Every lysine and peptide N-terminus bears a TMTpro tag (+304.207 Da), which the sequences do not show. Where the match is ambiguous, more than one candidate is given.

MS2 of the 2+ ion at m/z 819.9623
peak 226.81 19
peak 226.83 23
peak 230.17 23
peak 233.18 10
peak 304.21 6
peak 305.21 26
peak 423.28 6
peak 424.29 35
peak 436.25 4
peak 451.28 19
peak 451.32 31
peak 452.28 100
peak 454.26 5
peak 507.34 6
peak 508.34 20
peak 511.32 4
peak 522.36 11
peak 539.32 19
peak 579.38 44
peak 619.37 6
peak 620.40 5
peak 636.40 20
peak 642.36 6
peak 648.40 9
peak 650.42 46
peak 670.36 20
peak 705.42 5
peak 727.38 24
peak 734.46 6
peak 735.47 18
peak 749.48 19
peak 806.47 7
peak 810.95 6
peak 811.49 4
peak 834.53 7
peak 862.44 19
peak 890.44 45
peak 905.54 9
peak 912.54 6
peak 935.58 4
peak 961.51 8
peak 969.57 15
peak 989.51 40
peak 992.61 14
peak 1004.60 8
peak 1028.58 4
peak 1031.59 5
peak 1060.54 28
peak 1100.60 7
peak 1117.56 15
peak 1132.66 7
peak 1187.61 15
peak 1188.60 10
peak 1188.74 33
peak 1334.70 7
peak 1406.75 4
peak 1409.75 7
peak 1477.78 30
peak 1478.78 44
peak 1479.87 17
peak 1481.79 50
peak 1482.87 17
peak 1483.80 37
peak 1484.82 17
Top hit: FSMGYVAGAK
Match probability: 0.99
Competing matches: n/a
Mods: only the fixed ones
Mass error: +0.2 ppm
Matched intensity: 51%
Bonds covered: 9 of 9
Protein match: BMP family ABC transporter substrate-binding protein (B9G79_16100, A0A1Z3NBX7)
Order not shown by the fragments: none
Ions assigned:
peak 226.81 19 [n/a]
peak 226.83 23 [n/a]
peak 230.17 23 [n/a]
peak 233.18 10 [n/a]
peak 304.21 6 [n/a]
peak 305.21 26 [cleaved tag]
peak 423.28 6 [n/a]
peak 424.29 35 [a1]
peak 436.25 4 [n/a]
peak 451.28 19 [n/a]
peak 451.32 31 [y1]
peak 452.28 100 [b1]
peak 454.26 5 [n/a]
peak 507.34 6 [n/a]
peak 508.34 20 [n/a]
peak 511.32 4 [a2]
peak 522.36 11 [y2]
peak 539.32 19 [b2]
peak 579.38 44 [y3]
peak 619.37 6 [n/a]
peak 620.40 5 [n/a]
peak 636.40 20 [n/a]
peak 642.36 6 [a3]
peak 648.40 9 [n/a]
peak 650.42 46 [y4]
peak 670.36 20 [b3]
peak 705.42 5 [n/a]
peak 727.38 24 [b4]
peak 734.46 6 [n/a]
peak 735.47 18 [n/a]
peak 749.48 19 [y5]
peak 806.47 7 [n/a]
peak 810.95 6 [prec-18^2]
peak 811.49 4 [n/a]
peak 834.53 7 [n/a]
peak 862.44 19 [a5]
peak 890.44 45 [b5]
peak 905.54 9 [n/a]
peak 912.54 6 [y6]
peak 935.58 4 [n/a]
peak 961.51 8 [a6]
peak 969.57 15 [y7]
peak 989.51 40 [b6]
peak 992.61 14 [n/a]
peak 1004.60 8 [n/a]
peak 1028.58 4 [n/a]
peak 1031.59 5 [n/a]
peak 1060.54 28 [b7]
peak 1100.60 7 [y8]
peak 1117.56 15 [b8]
peak 1132.66 7 [n/a]
peak 1187.61 15 [n/a]
peak 1188.60 10 [b9]
peak 1188.74 33 [n/a]
peak 1334.70 7 [n/a]
peak 1406.75 4 [n/a]
peak 1409.75 7 [n/a]
peak 1477.78 30 [n/a]
peak 1478.78 44 [n/a]
peak 1479.87 17 [n/a]
peak 1481.79 50 [n/a]
peak 1482.87 17 [n/a]
peak 1483.80 37 [n/a]
peak 1484.82 17 [n/a]
Looks chimeric with: FPVGTVVQGK (2+, m/z 820.50): 508.34 y2; 636.40 y3; 648.40 b3; 735.47 y4; 806.47 b5; 834.53 y5; 905.54 b6; 992.61 y7

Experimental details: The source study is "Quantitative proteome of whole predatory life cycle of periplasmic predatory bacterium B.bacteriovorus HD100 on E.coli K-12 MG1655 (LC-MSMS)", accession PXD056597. Sample source (organism): Bdellovibrio bacteriovorus HD100. Conditions of this sample: strain: HD100 and K-12 MG1655; material: cell pellet; genotype: wild type; medium: Ca/HEPES buffer. For digestion, trypsin was used. Instrument for these spectra: Orbitrap Fusion Lumos.